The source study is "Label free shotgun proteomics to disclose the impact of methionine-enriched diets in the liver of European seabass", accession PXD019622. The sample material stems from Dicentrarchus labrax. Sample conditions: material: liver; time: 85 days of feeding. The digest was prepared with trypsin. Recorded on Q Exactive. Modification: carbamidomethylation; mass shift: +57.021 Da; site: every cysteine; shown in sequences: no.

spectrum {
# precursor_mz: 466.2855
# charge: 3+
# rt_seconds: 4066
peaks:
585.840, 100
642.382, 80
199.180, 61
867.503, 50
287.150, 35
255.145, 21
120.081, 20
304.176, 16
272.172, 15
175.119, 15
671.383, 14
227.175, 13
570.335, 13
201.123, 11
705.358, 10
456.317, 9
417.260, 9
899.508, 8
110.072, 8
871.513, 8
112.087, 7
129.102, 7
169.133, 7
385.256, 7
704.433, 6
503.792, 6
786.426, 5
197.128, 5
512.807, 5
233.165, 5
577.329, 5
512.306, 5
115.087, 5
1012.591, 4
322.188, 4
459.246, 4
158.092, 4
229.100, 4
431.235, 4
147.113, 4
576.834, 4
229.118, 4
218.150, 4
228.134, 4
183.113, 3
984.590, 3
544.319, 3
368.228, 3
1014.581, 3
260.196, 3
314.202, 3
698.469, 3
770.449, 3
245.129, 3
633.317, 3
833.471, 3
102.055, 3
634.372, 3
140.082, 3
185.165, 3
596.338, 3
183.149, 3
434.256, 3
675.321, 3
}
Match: ILFRPVTGQLPR
Est. probability: 99%
Modified residues: none
Calculated mass: 1395.8351 Da
Mass error: -0.3 ppm
Matched intensity: 74%
Bond coverage: 10 of 11
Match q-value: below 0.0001
Precursor neutral mass: 1395.835 Da
Order not fixed by the main ion series: G8-Q9
Assigned peaks: 175.119 [y1], 272.172 [y2], 385.256 [y3], 570.335 [y5], 671.383 [y6], 770.449 [y7], 867.503 [y8], 434.256 [y8 2+], 512.306 [y9 2+], 585.840 [y10 2+], 642.382 [y11 2+], 227.175 [b2], 314.202 [b5 2+], 1012.591 [b9], 158.092 [y1-NH3], 255.145 [y2-NH3], 368.228 [y3-NH3], 503.792 [y9-NH3 2+], 576.834 [y10-H2O 2+], 577.329 [y10-NH3 2+], 199.180 [a2], 169.133 [int. PV-CO], 183.113 [int. VT-H2O], 197.128 [int. PV], 201.123 [int. VT], 304.176 [int. FR], 417.260 [int. LFR], 596.338 [int. PVTGQL], 112.087 [immonium R-NH3], 120.081 [immonium F], 512.807 [y9 2+ M+1]